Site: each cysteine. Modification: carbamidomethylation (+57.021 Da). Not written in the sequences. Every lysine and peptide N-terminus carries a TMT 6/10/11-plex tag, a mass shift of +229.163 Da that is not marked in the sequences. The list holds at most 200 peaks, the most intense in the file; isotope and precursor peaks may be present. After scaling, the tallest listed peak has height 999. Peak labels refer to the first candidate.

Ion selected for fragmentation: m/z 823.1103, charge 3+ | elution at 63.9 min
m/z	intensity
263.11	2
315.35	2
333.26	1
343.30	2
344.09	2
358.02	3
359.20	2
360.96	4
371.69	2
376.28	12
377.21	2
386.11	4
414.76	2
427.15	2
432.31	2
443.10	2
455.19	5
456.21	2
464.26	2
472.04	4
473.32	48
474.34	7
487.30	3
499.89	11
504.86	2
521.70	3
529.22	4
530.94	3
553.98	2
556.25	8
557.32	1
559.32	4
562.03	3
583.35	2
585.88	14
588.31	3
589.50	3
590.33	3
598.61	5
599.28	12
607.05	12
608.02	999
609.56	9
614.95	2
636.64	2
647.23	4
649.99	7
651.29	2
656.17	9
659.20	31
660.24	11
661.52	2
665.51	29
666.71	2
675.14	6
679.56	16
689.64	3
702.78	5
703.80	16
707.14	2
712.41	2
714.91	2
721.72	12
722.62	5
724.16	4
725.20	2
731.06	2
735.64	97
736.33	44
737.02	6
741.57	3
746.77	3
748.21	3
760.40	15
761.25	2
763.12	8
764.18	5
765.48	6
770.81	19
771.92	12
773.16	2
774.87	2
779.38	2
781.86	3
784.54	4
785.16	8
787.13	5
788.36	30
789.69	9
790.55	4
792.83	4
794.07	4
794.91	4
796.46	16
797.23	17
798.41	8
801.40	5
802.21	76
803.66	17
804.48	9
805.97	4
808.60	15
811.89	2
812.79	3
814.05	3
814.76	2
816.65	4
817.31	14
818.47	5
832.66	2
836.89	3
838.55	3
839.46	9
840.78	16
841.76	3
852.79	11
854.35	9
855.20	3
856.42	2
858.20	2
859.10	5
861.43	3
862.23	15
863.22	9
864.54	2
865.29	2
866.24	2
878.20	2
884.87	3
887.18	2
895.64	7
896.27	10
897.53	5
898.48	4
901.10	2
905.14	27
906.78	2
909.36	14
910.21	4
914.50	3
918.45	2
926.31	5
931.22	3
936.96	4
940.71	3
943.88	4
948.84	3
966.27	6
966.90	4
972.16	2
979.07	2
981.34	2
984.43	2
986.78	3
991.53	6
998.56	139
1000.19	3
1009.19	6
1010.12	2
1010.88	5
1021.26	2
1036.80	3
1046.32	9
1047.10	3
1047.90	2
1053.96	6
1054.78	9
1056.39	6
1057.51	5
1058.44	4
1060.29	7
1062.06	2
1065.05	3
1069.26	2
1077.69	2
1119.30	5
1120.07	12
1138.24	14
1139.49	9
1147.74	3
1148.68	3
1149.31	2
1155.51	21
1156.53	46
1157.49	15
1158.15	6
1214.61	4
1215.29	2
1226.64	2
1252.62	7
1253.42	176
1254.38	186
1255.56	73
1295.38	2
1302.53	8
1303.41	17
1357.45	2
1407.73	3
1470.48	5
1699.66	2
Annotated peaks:
y4+ 659.20
y7++ +PKT 608.02
y8++ +D 665.51
b8+ 1253.42
b11++ +PKT 905.14
y4+ isotope 660.24
Peptide call: MCEIVFEDPKTPGEK (confidence 99%)
Modified residues: only the fixed ones
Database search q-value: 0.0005
From protein: Bifunctional glutamate/proline--tRNA ligase (Eprs1, Q8CGC7)
Protein positions: 1251-1265
Species: Mus musculus
Measured neutral mass: 2466.309 Da
Residues whose order the peaks leave open: M1-E7, P9-T11, P12-K15

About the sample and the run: Species sampled: Mus musculus. Cleaved with trypsin. The technique used to fragment the peptides was CID. The fragment scans are low resolution (about ±0.5 m/z).